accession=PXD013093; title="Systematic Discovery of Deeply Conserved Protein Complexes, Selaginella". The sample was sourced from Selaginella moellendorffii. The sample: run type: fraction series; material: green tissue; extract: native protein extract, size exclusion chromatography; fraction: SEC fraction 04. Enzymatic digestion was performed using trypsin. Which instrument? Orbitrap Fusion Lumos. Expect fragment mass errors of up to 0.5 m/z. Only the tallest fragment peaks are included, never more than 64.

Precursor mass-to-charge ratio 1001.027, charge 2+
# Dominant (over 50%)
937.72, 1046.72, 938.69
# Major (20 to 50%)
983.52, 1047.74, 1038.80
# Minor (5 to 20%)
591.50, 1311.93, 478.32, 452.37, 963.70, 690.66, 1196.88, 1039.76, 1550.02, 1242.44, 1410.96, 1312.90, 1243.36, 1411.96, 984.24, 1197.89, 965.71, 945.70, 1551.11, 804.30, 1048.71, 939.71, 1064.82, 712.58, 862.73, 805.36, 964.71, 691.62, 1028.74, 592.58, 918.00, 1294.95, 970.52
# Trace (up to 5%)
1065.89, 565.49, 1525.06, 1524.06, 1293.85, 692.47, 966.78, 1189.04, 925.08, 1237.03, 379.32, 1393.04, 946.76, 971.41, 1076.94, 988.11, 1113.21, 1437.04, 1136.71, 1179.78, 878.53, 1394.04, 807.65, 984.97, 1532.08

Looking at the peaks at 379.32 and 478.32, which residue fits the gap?
The two peaks differ by 99.00; this matches valine (V), residue mass 99.07.

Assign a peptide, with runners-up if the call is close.
  (-17.03)-QPVAVIVDGTTPQFINYR (firm)

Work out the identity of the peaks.
937.72 = y7 | 1046.72 = b11-18 | 938.69 = y7 iso1 | 1047.74 = b11-18 iso1 | 1038.80 = y8 | 591.50 = b6 | 1311.93 = y11 | 478.32 = b5 | 452.37 = y3 | 963.70 = b10 | 690.66 = b7 | 1196.88 = y10 | 1039.76 = y8 iso1 | 1550.02 = b15 | 1410.96 = y12 | 1312.90 = y11 iso1 | 1411.96 = y12 iso1 | 1197.89 = y10 iso1 | 1551.11 = b15 iso1 | 1064.82 = b11 | 712.58 = y5 | 862.73 = b9 | 964.71 = b10 iso1 | 691.62 = b7 iso1 | 592.58 = b6 iso1 | 1294.95 = y11-17 | 1065.89 = b11 iso1 | 565.49 = y4 | 1525.06 = y13 iso1 | 1524.06 = y13 | 1293.85 = y11-18 | 379.32 = b4 | 1393.04 = y12-18 | 1437.04 = b14 | 1179.78 = y10-17 | 1532.08 = b15-18